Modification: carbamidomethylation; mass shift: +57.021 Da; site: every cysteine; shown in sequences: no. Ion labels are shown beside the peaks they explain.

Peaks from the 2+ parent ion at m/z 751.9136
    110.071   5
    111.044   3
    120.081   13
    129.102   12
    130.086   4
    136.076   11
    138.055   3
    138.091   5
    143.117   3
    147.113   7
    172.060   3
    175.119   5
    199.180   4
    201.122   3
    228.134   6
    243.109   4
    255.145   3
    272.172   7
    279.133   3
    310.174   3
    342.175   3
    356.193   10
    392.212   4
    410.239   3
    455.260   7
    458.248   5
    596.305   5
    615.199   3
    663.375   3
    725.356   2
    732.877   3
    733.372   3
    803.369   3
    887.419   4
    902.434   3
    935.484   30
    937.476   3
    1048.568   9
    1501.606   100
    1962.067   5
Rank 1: no reliable match
Observed mass: 1501.813 Da

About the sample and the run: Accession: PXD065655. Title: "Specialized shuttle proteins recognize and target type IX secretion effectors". The sample is from Flavobacterium johnsoniae. Cells cross-linked with DSSO, lysed in DDM, anti-GFP agarose pull-down, short SDS-PAGE stacking, in-gel trypsin digest; nanoLC C18 50 cm, Q Exactive Plus, data-dependent top-10 HCD, label-free quantification. The sample: strain: CJ1827 (streptomycin-resistant derivative of ATCC 17061); material: cell lysate; medium: Casitone Yeast Extract (CYE); extract: anti-GFP co-immunoprecipitation after DSSO cross-linking. Proteins were subjected to digestion with trypsin. Instrument = Q Exactive Plus. Fragment peaks have been charge-reduced to 1+ wherever their charge could be determined.